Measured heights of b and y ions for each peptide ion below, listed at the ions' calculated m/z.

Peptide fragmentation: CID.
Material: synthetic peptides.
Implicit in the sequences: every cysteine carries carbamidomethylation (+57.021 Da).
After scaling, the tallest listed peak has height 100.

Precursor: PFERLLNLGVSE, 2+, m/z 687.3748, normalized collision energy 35
productMz 235.092 | y 42 | ann y2
productMz 245.128 | y 5 | ann b2
productMz 334.161 | y 4 | ann y3
productMz 374.171 | y 10 | ann b3
productMz 391.182 | y 16 | ann y4
productMz 435.745 | y 11 | ann b7^2
productMz 492.287 | y 10 | ann b8^2
productMz 500.793 | y 2 | ann y9^2
productMz 504.266 | y 25 | ann y5
productMz 520.798 | y 62 | ann b9^2
productMz 530.272 | y 14 | ann b4
productMz 565.314 | y 4 | ann y10^2
productMz 570.332 | y 89 | ann b10^2
productMz 613.848 | y 50 | ann b11^2
productMz 618.309 | y 40 | ann y6
productMz 638.848 | y 14 | ann y11^2
productMz 643.356 | y 25 | ann b5
productMz 731.393 | y 7 | ann y7
productMz 756.440 | y 84 | ann b6
productMz 844.477 | y 6 | ann y8
productMz 870.483 | y 60 | ann b7
productMz 983.567 | y 84 | ann b8
productMz 1000.579 | y 9 | ann y9
productMz 1040.589 | y 55 | ann b9
productMz 1129.621 | y 10 | ann y10
productMz 1139.657 | y 100 | ann b10
productMz 1226.689 | y 6 | ann b11
productMz 1276.690 | y 2 | ann y11

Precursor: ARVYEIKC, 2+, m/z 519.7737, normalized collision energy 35
productMz 179.048 | y 35 | ann y1
productMz 228.146 | y 3 | ann b2
productMz 307.143 | y 19 | ann y2
productMz 327.214 | y 2 | ann b3
productMz 420.228 | y 36 | ann y3
productMz 430.753 | y 2 | ann b7^2
productMz 484.255 | y 1 | ann y7^2
productMz 490.277 | y 7 | ann b4
productMz 549.270 | y 3 | ann y4
productMz 619.320 | y 74 | ann b5
productMz 712.333 | y 2 | ann y5
productMz 732.404 | y 100 | ann b6
productMz 811.402 | y 3 | ann y6
productMz 860.499 | y 92 | ann b7

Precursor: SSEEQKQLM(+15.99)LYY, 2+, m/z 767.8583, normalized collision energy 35
productMz 345.145 | y 17 | ann y2
productMz 433.157 | y 3 | ann b4
productMz 458.229 | y 6 | ann y3
productMz 539.248 | y 11 | ann b9^2
productMz 561.215 | y 11 | ann b5
productMz 595.790 | y 63 | ann b10^2
productMz 605.264 | y 8 | ann y4
productMz 677.321 | y 100 | ann b11^2
productMz 680.826 | y 1 | ann y10^2
productMz 689.310 | y 5 | ann b6
productMz 718.348 | y 3 | ann y5
productMz 724.342 | y 3 | ann y11^2
productMz 817.369 | y 5 | ann b7
productMz 846.407 | y 2 | ann y6
productMz 930.453 | y 15 | ann b8
productMz 974.502 | y 6 | ann y7
productMz 1077.488 | y 23 | ann b9
productMz 1102.560 | y 3 | ann y8
productMz 1190.572 | y 31 | ann b10
productMz 1353.635 | y 1 | ann b11

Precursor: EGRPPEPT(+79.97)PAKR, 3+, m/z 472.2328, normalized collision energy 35
productMz 175.119 | y 4 | ann y1
productMz 236.156 | y 18 | ann y4^2
productMz 303.214 | y 3 | ann y2
productMz 326.663 | y 29 | ann y5^2
productMz 343.172 | y 1 | ann b3
productMz 374.251 | y 3 | ann y3
productMz 375.189 | y 100 | ann y6^2
productMz 440.225 | y 76 | ann b4
productMz 471.304 | y 1 | ann y4
productMz 488.237 | y 1 | ann y8^2
productMz 536.763 | y 3 | ann y9^2
productMz 537.278 | y 3 | ann b5
productMz 556.742 | y 1 | ann b10^2
productMz 614.814 | y 1 | ann y10^2
productMz 620.790 | y 2 | ann b11^2
productMz 643.324 | y 2 | ann y11^2
productMz 652.318 | y 1 | ann y5
productMz 666.321 | y 18 | ann b6
productMz 749.371 | y 3 | ann y6

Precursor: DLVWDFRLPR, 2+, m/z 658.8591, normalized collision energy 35
productMz 229.118 | y 5 | ann b2
productMz 272.172 | y 4 | ann y2
productMz 328.187 | y 3 | ann b3
productMz 344.716 | y 56 | ann y5^2
productMz 385.256 | y 5 | ann y3
productMz 402.230 | y 2 | ann y6^2
productMz 495.269 | y 8 | ann y7^2
productMz 514.266 | y 3 | ann b4
productMz 541.357 | y 1 | ann y4
productMz 544.804 | y 5 | ann y8^2
productMz 601.346 | y 100 | ann y9^2
productMz 629.293 | y 4 | ann b5
productMz 688.425 | y 13 | ann y5
productMz 803.452 | y 3 | ann y6
productMz 932.462 | y 4 | ann b7
productMz 989.532 | y 2 | ann y7
productMz 1045.547 | y 4 | ann b8
productMz 1142.599 | y 2 | ann b9

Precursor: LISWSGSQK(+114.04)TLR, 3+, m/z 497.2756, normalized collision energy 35
productMz 227.175 | y 7 | ann b2
productMz 389.251 | y 1 | ann y3
productMz 452.254 | y 1 | ann y7^2
productMz 588.810 | y 2 | ann y9^2
productMz 631.389 | y 1 | ann y4
productMz 632.326 | y 100 | ann y10^2
productMz 688.868 | y 2 | ann y11^2

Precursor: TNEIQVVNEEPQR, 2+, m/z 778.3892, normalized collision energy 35
productMz 345.140 | y 20 | ann b3
productMz 400.230 | y 88 | ann y3
productMz 458.225 | y 20 | ann b4
productMz 485.751 | y 3 | ann y8^2
productMz 529.273 | y 74 | ann y4
productMz 549.781 | y 3 | ann y9^2
productMz 586.283 | y 17 | ann b5
productMz 606.323 | y 5 | ann y10^2
productMz 658.315 | y 28 | ann y5
productMz 670.844 | y 6 | ann y11^2
productMz 685.352 | y 35 | ann b6
productMz 727.865 | y 8 | ann y12^2
productMz 772.358 | y 26 | ann y6
productMz 784.420 | y 7 | ann b7
productMz 871.427 | y 100 | ann y7
productMz 898.463 | y 10 | ann b8
productMz 970.495 | y 58 | ann y8
productMz 1027.505 | y 37 | ann b9
productMz 1098.554 | y 73 | ann y9
productMz 1156.548 | y 55 | ann b10
productMz 1211.638 | y 18 | ann y10
productMz 1253.601 | y 1 | ann b11
productMz 1340.680 | y 6 | ann y11
productMz 1381.659 | y 30 | ann b12

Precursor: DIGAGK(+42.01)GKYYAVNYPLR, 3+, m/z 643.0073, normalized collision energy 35
productMz 229.118 | y 6 | ann b2
productMz 286.140 | y 4 | ann b3
productMz 288.203 | y 1 | ann y2
productMz 331.685 | y 3 | ann y5^2
productMz 357.177 | y 6 | ann b4
productMz 381.219 | y 9 | ann y6^2
productMz 385.256 | y 42 | ann y3
productMz 414.198 | y 2 | ann b5
productMz 416.737 | y 5 | ann y7^2
productMz 466.745 | y 9 | ann b9^2
productMz 498.269 | y 7 | ann y8^2
productMz 548.319 | y 77 | ann y4
productMz 579.801 | y 3 | ann y9^2
productMz 583.796 | y 45 | ann b11^2
productMz 584.304 | y 56 | ann b6
productMz 633.330 | y 41 | ann b12^2
productMz 662.362 | y 81 | ann y5
productMz 672.359 | y 18 | ann y11^2
productMz 690.351 | y 41 | ann b13^2
productMz 757.412 | y 6 | ann y12^2
productMz 761.430 | y 30 | ann y6
productMz 769.420 | y 6 | ann b8
productMz 771.883 | y 44 | ann b14^2
productMz 785.922 | y 31 | ann y13^2
productMz 820.409 | y 2 | ann b15^2
productMz 821.441 | y 8 | ann y14^2
productMz 832.468 | y 25 | ann y7
productMz 849.952 | y 100 | ann y15^2
productMz 876.951 | y 5 | ann b16^2
productMz 906.494 | y 3 | ann y16^2
productMz 932.484 | y 12 | ann b9
productMz 995.531 | y 5 | ann y8
productMz 1095.547 | y 6 | ann b10
productMz 1158.594 | y 2 | ann y9
productMz 1166.584 | y 12 | ann b11
productMz 1265.652 | y 3 | ann b12

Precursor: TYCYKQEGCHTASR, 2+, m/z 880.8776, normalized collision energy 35
productMz 262.151 | y 14 | ann y2
productMz 425.149 | y 33 | ann b3
productMz 434.236 | y 22 | ann y4
productMz 459.198 | y 3 | ann y8^2
productMz 523.228 | y 2 | ann y9^2
productMz 571.295 | y 53 | ann y5
productMz 587.275 | y 12 | ann y10^2
productMz 588.212 | y 11 | ann b4
productMz 714.787 | y 5 | ann b11^2
productMz 716.307 | y 20 | ann b5
productMz 731.325 | y 39 | ann y6
productMz 748.822 | y 53 | ann y12^2
productMz 750.306 | y 7 | ann b12^2
productMz 788.347 | y 97 | ann y7
productMz 793.822 | y 3 | ann b13^2
productMz 844.366 | y 42 | ann b6
productMz 917.389 | y 100 | ann y8
productMz 973.408 | y 29 | ann b7
productMz 1030.430 | y 6 | ann b8
productMz 1045.448 | y 92 | ann y9
productMz 1173.543 | y 52 | ann y10
productMz 1327.519 | y 9 | ann b10
productMz 1336.606 | y 30 | ann y11
productMz 1428.567 | y 18 | ann b11
productMz 1496.637 | y 8 | ann y12
productMz 1499.604 | y 10 | ann b12